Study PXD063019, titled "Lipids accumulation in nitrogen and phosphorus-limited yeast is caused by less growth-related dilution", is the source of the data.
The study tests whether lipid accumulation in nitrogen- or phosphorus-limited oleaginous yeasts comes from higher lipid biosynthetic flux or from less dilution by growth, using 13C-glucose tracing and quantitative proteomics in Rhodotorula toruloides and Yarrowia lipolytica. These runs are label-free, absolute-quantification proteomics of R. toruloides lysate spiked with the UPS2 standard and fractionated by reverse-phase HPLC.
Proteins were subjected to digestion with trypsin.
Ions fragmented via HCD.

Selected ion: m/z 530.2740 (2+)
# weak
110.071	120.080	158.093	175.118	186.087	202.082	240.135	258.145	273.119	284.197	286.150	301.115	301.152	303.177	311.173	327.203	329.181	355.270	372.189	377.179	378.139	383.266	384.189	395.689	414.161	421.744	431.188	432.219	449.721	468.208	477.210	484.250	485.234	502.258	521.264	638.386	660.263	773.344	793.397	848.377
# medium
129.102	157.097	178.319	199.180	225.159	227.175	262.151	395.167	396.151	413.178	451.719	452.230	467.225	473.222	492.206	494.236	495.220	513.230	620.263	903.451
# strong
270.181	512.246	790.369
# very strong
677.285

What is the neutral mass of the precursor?
Take the m/z, subtract 1.00728, multiply what remains by 2, and you get 1058.533 Da.

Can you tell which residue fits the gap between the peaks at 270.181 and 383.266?
Taking the difference yields 113.085, in agreement with leucine or isoleucine (L/I), residue mass 113.084.

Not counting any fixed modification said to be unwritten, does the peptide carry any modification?
No reportable modification.

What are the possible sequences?
GVLLGQDDSR (near certain)

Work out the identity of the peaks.
129.102 a2+, 157.097 b2+, 158.093 y1-NH3+, 175.118 y1+, 186.087 int GQ, 199.180 int LL-CO, 227.175 int LL, 262.151 y2+, 270.181 b3+, 284.197 int LLG, 301.115 int GQD, 355.270 a4+, 377.179 y3+, 383.266 b4+, 395.689 y7++, 452.230 y8++, 492.206 y4+, 620.263 y5+, 660.263 y6-NH3+, 677.285 y6+, 773.344 y7-NH3+, 790.369 y7+, 903.451 y8+